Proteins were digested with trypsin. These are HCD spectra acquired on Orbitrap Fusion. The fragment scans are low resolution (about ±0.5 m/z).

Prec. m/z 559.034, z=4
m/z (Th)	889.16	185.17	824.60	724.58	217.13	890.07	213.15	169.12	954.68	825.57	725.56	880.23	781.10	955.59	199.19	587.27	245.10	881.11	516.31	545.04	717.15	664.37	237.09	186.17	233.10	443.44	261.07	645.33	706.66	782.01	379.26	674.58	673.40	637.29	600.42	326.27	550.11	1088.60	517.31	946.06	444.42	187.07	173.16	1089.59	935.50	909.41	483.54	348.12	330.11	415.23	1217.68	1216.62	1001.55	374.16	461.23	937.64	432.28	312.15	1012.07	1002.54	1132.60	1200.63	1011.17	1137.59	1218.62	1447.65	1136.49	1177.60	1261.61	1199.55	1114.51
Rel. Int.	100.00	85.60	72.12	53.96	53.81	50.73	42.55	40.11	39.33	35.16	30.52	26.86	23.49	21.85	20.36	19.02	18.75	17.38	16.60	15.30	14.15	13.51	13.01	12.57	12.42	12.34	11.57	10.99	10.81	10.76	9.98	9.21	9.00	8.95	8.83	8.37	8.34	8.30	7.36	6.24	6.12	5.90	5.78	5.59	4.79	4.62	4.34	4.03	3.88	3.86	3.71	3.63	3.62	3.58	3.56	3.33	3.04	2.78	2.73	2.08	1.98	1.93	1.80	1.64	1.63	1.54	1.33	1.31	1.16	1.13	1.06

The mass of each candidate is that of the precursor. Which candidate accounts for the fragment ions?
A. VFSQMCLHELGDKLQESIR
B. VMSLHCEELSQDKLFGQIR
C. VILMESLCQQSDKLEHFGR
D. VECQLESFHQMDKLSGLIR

Option C, VILMESLCQQSDKLEHFGR. b and y ions that find a matching peak: 2 for A, 8 for B, 22 for C and 6 for D.

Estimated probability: 99%
Fragment assignments:
185.17 → a2
213.15 → b2
326.27 → b3
379.26 → y3
483.54 → y12 3+
516.31 → y4
517.31 → y4 isotope
545.04 → y9 2+
550.11 → y14 3+
645.33 → y5
673.40 → b6
674.58 → b12 2+ or y17 3+
724.58 → y12 2+
781.10 → y13 2+
824.60 → y14 2+
889.16 → y15 2+
954.68 → y16 2+
1088.60 → y9
1089.59 → y9 isotope
1216.62 → y10
1447.65 → y12